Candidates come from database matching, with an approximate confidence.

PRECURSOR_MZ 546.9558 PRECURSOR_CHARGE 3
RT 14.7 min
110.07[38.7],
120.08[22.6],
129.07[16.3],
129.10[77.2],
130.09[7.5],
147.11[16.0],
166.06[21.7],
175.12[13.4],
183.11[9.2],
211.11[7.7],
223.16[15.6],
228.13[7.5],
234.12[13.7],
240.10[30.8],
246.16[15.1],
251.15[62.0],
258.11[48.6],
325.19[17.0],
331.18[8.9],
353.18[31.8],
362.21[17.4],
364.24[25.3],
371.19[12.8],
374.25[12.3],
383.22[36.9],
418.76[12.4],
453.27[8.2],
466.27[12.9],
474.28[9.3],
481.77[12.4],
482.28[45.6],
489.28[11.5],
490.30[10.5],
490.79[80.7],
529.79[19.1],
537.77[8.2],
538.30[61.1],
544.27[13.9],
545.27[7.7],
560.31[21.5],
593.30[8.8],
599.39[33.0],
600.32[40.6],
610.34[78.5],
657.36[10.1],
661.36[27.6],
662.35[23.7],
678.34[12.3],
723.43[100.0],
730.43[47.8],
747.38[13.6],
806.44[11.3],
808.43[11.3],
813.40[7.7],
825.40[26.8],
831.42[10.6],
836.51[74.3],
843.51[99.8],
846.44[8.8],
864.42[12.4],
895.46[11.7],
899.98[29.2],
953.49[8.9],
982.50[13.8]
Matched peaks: 120.08 (immonium F), 129.10 (y(1)-H2O), 130.09 (y(1)-NH3), 147.11 (y(1)), 183.11 (b(2)-NH3), 331.18 (y(6) 2+), 374.25 (y(3)), 489.28 (y(4)), 544.27 (b(5)), 560.31 (y(5)), 657.36 (b(6)), 661.36 (y(6)), 808.43 (y(7)), 831.42 (b(8)), 895.46 (y(8)), 982.50 (y(9))
Candidate: KASEQISSFTADARK
Confidence: very likely
Mods: none; Cleavages seen: 9 of 14; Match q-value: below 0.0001; Precursor neutral mass: 1637.846 Da; Order taken from the database: K1-Q5, A13-R14
Likely interfering peptide: EQILQVHAR (2+, m/z 547.31): 175.12 (y(1)), 246.16 (y(2)), 258.11 (b(2)), 371.19 (b(3)), 383.22 (y(3)), 482.28 (y(4)), 610.34 (y(5)), 723.43 (y(6)), 836.51 (y(7))

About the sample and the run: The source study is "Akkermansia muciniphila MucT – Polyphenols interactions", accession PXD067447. Sample source (organism): Akkermansia muciniphila ATCC BAA-835. Conditions of this sample: strain: MucT (ATCC BAA-835); material: cells; medium: basal medium; treatment: vehicle control; time: 12 h. Proteins were digested with trypsin. Instrument used: Orbitrap Exploris 480. Fragmentation used: HCD.